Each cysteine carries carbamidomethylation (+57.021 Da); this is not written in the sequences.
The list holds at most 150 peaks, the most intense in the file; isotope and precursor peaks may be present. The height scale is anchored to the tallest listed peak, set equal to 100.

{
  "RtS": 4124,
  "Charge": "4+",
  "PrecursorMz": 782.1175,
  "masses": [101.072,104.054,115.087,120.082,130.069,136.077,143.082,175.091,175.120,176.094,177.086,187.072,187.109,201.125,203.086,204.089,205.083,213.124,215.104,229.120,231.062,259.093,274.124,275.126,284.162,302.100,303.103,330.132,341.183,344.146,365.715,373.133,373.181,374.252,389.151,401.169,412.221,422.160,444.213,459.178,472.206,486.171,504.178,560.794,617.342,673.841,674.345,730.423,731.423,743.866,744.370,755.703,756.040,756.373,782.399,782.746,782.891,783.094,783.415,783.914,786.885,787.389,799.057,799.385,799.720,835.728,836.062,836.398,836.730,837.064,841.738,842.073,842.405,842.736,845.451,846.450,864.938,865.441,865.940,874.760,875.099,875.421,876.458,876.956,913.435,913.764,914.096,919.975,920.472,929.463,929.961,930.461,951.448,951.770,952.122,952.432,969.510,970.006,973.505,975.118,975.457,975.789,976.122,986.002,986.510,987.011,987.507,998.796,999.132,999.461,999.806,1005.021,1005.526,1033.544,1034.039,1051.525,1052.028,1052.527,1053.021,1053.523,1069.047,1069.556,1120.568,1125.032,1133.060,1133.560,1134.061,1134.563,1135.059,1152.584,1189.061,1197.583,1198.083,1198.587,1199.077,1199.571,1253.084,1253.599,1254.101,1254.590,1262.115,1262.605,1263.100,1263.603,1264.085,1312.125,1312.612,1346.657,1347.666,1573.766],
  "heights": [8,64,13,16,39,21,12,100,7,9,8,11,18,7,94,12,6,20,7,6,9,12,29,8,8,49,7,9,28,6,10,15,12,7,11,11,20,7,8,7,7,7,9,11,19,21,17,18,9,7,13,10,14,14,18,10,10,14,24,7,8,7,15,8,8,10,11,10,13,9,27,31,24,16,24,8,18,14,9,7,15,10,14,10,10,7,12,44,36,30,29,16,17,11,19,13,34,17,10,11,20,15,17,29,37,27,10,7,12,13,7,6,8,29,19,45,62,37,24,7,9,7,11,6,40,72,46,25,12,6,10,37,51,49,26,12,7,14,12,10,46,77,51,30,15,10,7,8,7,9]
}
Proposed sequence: MAADDVEEYMIERPEPEFQDLNEKAR, almost certain, 99%
Modifications: none | Monoisotopic mass: 3124.4118 Da | Bonds covered: 21 of 25 | Protein match: Programmed cell death protein 10 (PDCD10, Q9BUL8) | Residues: 83-108 | Species: Homo sapiens | Observed mass: 3124.441 Da
Annotated peaks: 101.072 (imm. Q); 104.054 (imm. M); 115.087 (int(AA-CO)); 120.082 (imm. F); 136.077 (imm. Y); 143.082 (int(AA)); 175.091 (a2); 175.120 (y1); 176.094 (a2 13C); 187.072 (int(AD)); 187.109 (int(DV-CO)); 201.125 (int(VE-CO)); 203.086 (b2); 204.089 (b2 13C); 215.104 (int(DV)); 229.120 (int(VE)); 231.062 (int(DD)); 259.093 (int(EE)); 274.124 (b3); 275.126 (b3 13C); 302.100 (int(ADD)); 303.103 (int(ADD) 13C); 330.132 (int(DDV)); 344.146 (int(DVE)); 365.715 (y6^2); 374.252 (y3); 389.151 (b4); 401.169 (int(ADDV)); 422.160 (int(EEY)); 472.206 (int(DLNE)); 486.171 (b5-H2O); 504.178 (b5); 560.794 (y9^2); 617.342 (y5); 673.841 (y11^2); 674.345 (y11^2 13C); 730.423 (y6); 731.423 (y6 13C); 755.703 (y18^3); 756.040 (y18^3 13C); 756.373 (y18^3 13C2); 786.885 (y13^2); 787.389 (y13^2 13C); 841.738 (y20^3); 842.073 (y20^3 13C); 842.405 (y20^3 13C2); 842.736 (y20^3 13C3); 845.451 (y7); 846.450 (y7 13C); 864.938 (y14^2); 865.441 (y14^2 13C); 865.940 (y14^2 13C2); 874.760 (y21^3); 875.099 (y21^3 13C); 929.463 (y15^2); 929.961 (y15^2 13C); 930.461 (y15^2 13C2); 951.448 (y23^3); 973.505 (y8); 975.118 (y24^3); 975.457 (y24^3 13C); 975.789 (y24^3 13C2); 976.122 (y24^3 13C3); 986.002 (y16^2); 986.510 (y16^2 13C); 987.011 (y16^2 13C2); 987.507 (y16^2 13C3); 998.796 (y25^3); 999.132 (y25^3 13C); 999.461 (y25^3 13C2); 1051.525 (y17^2); 1052.028 (y17^2 13C); 1052.527 (y17^2 13C2); 1053.021 (y17^2 13C3); 1120.568 (y9); 1133.060 (y18^2); 1133.560 (y18^2 13C); 1134.061 (y18^2 13C2); 1134.563 (y18^2 13C3); 1189.061 (y19-NH3^2); 1197.583 (y19^2); 1198.083 (y19^2 13C); 1198.587 (y19^2 13C2); 1253.084 (y20-H2O^2); 1253.599 (y20-NH3^2); 1254.101 (y20-NH3^2 13C); 1262.115 (y20^2); 1346.657 (y11); 1347.666 (y11 13C)

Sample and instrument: Species of origin: Homo sapiens. The proteins were cleaved with trypsin. Fragmentation: HCD.